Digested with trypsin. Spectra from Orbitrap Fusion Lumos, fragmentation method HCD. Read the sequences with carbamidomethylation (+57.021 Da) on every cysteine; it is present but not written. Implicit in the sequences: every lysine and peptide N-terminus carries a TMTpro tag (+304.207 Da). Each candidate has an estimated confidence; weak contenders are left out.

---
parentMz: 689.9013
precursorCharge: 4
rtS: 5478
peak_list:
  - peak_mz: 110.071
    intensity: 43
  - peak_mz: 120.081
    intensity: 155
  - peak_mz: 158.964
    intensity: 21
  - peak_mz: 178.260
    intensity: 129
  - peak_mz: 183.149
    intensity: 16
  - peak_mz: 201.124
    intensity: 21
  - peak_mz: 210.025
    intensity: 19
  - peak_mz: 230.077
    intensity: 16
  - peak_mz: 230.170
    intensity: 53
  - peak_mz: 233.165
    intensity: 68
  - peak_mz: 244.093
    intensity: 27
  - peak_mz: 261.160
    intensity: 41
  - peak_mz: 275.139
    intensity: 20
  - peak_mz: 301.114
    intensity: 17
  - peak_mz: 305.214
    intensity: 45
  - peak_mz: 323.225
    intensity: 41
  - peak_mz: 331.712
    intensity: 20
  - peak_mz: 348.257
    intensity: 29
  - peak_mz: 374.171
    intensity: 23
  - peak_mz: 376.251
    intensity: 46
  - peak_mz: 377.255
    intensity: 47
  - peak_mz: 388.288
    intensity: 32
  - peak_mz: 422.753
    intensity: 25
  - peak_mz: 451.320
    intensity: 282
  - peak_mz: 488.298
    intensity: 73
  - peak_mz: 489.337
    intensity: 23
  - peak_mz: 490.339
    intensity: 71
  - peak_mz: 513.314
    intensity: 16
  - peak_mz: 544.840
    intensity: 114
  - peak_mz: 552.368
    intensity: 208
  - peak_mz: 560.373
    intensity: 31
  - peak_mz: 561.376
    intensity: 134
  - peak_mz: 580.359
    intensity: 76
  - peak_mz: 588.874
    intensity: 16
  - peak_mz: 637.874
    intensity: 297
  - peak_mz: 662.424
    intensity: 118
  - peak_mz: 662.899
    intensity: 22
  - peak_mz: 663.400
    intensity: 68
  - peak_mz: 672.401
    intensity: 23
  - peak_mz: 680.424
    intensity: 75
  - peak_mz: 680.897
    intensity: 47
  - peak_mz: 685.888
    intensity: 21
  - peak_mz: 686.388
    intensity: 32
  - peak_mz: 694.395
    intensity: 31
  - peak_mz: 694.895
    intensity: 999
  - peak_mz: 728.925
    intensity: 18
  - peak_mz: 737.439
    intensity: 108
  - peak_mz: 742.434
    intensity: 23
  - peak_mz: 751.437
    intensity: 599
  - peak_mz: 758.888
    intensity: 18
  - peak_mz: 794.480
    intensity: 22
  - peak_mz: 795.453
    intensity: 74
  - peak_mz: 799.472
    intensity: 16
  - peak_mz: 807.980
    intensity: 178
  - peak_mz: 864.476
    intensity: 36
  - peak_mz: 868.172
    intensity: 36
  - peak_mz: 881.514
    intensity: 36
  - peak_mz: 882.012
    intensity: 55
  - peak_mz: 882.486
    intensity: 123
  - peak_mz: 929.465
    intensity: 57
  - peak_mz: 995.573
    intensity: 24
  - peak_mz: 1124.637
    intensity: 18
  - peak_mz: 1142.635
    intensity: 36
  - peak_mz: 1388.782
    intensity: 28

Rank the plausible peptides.
RQATTIIADNIIFLSDQTK, 0.99

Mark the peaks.
451.320 -> y1 +K, 552.368 -> y2 +T, 680.424 -> y3 +Q, 795.453 -> y4 +D, 882.486 -> y5 +S, 995.573 -> y6 +L, 1142.635 -> y7 +F, 488.298 -> b6^2, 544.840 -> b7^2 +I, 580.359 -> b8^2 +A, 637.874 -> b9^2 +D, 1388.782 -> b10 +N, 694.895 -> b10^2, 751.437 -> b11^2 +I, 807.980 -> b12^2 +I, 881.514 -> b13^2 +F, 663.400 -> y3-NH3, 331.712 -> y3-H2O^2, 864.476 -> y5-H2O, 1124.637 -> y7-H2O, 422.753 -> b5-H2O^2, 685.888 -> b10-H2O^2, 686.388 -> b10-NH3^2, 742.434 -> b11-H2O^2, 799.472 -> b12-NH3^2, 561.376 -> a2, 201.124 -> int LS, 230.077 -> int DN, 233.165 -> int IF-CO, 244.093 -> int DQ, 261.160 -> int IF, 301.114 -> int ADN, 120.081 -> imm(F), 305.214 -> whole tag, 882.012 -> b13^2 M+1

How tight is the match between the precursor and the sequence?
Theoretical m/z 689.9005; mass error +1.1 ppm.

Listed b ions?
b6, b7, b8, b9, b10, b11, b12 and b13.

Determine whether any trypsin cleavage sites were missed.
The count is 1, after R1.

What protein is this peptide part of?
Single-stranded DNA-binding protein (Ssbp1, Q8R2K3), residues 127 to 145.